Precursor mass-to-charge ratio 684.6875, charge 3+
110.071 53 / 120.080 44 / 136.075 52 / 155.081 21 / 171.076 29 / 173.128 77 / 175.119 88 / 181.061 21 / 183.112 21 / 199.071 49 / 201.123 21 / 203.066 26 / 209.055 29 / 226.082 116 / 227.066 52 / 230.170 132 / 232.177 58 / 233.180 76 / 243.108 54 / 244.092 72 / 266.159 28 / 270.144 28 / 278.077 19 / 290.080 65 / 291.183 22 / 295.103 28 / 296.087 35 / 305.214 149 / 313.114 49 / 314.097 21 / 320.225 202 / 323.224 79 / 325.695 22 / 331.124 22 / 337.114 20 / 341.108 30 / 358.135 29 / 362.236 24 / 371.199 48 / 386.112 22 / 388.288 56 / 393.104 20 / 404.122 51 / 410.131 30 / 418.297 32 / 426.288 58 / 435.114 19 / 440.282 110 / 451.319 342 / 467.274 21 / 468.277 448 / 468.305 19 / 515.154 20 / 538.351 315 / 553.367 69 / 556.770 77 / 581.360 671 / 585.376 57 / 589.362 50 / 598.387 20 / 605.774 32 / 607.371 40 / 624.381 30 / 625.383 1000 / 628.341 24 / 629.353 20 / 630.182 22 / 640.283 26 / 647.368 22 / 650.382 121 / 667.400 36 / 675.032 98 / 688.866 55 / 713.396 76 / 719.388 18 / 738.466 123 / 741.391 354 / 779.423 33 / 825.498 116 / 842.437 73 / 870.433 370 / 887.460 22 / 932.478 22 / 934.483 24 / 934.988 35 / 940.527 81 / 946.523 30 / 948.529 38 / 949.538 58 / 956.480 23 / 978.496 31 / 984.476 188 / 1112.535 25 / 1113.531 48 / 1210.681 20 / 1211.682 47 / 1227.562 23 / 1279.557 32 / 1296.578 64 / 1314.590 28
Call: (+304.21)-YIC(+57.02)ENQDSISSK(+304.21), secure, 99%
Monoisotopic mass: 2051.0491 Da
Intensity explained: 67%
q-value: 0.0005
Protein match: Albumin (ALB, P02768)
Position in protein: 287-298
Organism: Homo sapiens
Precursor neutral mass: 2051.041 Da
Order taken from the database: none
Peak identities: 136.075 imm(Y), 173.128 int(SI-CO), 183.112 int(SI-H2O), 201.123 int(SI), 203.066 int(DS), 226.082 int(EN-H2O), 243.108 int(NQ), 244.092 int(EN), 290.080 int(C(+57.02)E), 305.214 cleaved tag, 313.114 int(QDS-H2O), 331.124 int(QDS), 358.135 int(NQD), 386.112 int(C(+57.02)EN-H2O), 404.122 int(C(+57.02)EN), 440.282 a1, 451.319 y1, 468.277 b1, 538.351 y2, 553.367 a2, 581.360 b2, 607.371 y3-H2O, 625.383 y3, 713.396 a3, 738.466 y4, 741.391 b3, 825.498 y5, 842.437 a4, 870.433 b4, 940.527 y6, 956.480 a5, 984.476 b5, 1112.535 b6, 1227.562 b7, 1296.578 b8-H2O, 1314.590 b8

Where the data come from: The analysed material came from Homo sapiens. The proteins underwent trypsin digestion. Fragmentation by HCD; spectra measured on Orbitrap Exploris 480.